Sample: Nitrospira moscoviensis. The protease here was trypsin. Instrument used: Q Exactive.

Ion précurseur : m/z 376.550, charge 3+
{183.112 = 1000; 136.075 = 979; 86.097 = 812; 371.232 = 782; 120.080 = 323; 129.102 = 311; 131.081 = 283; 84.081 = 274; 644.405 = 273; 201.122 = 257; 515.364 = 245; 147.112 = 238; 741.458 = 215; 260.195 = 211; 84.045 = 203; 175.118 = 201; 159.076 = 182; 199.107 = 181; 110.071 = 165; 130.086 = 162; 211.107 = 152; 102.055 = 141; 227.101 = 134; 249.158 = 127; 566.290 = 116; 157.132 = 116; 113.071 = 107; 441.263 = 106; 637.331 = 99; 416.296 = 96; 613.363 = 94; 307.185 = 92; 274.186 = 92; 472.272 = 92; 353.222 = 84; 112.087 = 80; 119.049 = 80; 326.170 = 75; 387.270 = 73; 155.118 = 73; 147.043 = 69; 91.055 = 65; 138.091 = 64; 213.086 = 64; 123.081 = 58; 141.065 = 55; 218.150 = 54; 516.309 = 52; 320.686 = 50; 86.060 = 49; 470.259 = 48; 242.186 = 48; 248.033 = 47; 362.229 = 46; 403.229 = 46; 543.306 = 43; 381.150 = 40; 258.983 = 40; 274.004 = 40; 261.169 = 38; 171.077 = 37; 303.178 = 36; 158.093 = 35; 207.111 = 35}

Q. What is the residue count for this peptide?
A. Its length is 10 residues.

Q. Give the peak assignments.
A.
  84.045 immonium E-H2O
  84.081 immonium K-NH3
  86.097 immonium L/I
  102.055 a1+
  112.087 immonium R-NH3
  129.102 y1-H2O+
  130.086 y1-NH3+
  147.112 y1+
  201.122 a2+
  211.107 b2-H2O+
  326.170 internal-PEV
  362.229 y6-H2O++
  371.232 y6++
  416.296 y3+
  441.263 y8-H2O++
  515.364 y4+
  644.405 y5+
  741.458 y6+

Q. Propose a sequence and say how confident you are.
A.
1. EVGTPEVLRK: good, 95%

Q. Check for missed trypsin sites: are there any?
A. The enzyme failed to cut after R9, giving a count of 1.